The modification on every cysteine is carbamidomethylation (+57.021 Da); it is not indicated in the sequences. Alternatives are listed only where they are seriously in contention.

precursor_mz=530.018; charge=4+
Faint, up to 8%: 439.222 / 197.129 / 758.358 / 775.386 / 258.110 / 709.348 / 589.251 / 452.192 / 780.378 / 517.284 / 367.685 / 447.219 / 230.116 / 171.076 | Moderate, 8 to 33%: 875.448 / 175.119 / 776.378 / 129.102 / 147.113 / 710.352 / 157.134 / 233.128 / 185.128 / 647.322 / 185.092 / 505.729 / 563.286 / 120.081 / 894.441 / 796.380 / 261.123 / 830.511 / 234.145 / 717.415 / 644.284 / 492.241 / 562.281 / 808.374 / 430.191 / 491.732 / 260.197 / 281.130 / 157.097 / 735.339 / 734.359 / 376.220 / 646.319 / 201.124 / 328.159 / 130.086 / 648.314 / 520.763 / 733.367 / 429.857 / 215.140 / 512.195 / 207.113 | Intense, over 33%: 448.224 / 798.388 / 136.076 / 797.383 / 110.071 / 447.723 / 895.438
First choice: HGEQHVGQHYNISIQELK
Est. probability: 90%
Runners-up: none found
Mods: none
Calculated mass: 2116.0450 Da
Bond coverage: 7 of 17
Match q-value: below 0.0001
Neutral mass: 2116.043 Da
Order taken from the database: H1-Q4, V6-H9, Y10-N11, S13-E16
Explained peaks:
136.076 → imm(Y)
110.071 → imm(H)
129.102 → y(1)-H2O
147.113 → y(1)
505.729 → b(9)^2
830.511 → y(7)
717.415 → y(6)
644.284 → b(11)^2
430.191 → b(11)^3 iso1
260.197 → y(2)
735.339 → b(13)-H2O^2
130.086 → y(1)-NH3
429.857 → b(11)^3
589.251 → b(5)
452.192 → b(4)
Probable second peptide in the scan: YPSFADAASK, 2+, precursor 528.75. Ions: y(2) 234.145, b(2) 261.123, y(4) 376.220, y(6) 562.281, y(7) 709.348, y(8) 796.380

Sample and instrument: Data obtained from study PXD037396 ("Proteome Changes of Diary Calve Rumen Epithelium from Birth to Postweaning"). Origin (species): Bos taurus. Conditions of this sample: strain: Holstein; material: rumen epithelium. Enzyme used for proteolysis: trypsin. The instrument in this experiment was Q Exactive HF; ions were fragmented by HCD.